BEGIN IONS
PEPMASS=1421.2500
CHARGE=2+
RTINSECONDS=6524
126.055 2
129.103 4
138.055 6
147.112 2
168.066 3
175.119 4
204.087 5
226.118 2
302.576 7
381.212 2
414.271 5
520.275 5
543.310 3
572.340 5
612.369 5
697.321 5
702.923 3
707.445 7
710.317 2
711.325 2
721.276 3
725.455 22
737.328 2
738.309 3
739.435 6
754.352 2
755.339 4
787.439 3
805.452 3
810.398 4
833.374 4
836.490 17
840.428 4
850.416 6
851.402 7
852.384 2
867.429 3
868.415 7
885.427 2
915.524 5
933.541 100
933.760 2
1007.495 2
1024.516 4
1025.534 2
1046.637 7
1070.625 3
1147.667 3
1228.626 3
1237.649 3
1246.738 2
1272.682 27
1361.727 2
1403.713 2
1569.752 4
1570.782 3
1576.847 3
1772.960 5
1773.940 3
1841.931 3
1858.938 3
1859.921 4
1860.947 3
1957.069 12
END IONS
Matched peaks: 147.112 y1, 414.271 y4, 543.310 y5, 739.435 y7, 836.490 y8, 933.541 y9, 1046.637 y10, 1147.667 y11, 1246.738 y12, 1576.847 y15, 1772.960 y17, 1957.069 y19, 885.427 b9, 129.103 y1-H2O, 915.524 y9-H2O, 697.321 b7-H2O, 754.352 b8-H2O, 755.339 b8-NH3, 867.429 b9-H2O, 868.415 b9-NH3, 381.212 int PSPV, 520.275 int PPPVE
Leading candidate: LTNGNTNGLPSPVTNDVTLPPPVEGPLK 0.90
Mass error: -2.3 ppm
Protein match: Uncharacterized protein (GEV33_013945, A0A8J6L5X4)
Position in protein: 525-552
Species: Tenebrio molitor
Residues whose order the peaks leave open: L1-L9, P10-S11, P12-V13, T14-D16, P22-V23, G25-L27

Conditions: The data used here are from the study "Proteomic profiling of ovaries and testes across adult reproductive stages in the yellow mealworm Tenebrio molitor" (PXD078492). The sample was taken from Tenebrio molitor. The study profiles the proteomes of adult yellow mealworm gonads to follow reproductive ageing. Ovaries and testes were taken from one eclosion cohort at 1, 20 and 50 days after eclosion: newly emerged adults, peak oviposition and post-peak. Conditions of this sample: material: ovary; time: 1 days post-eclosion. Digestion protease: trypsin. These are HCD spectra acquired on Q Exactive HF.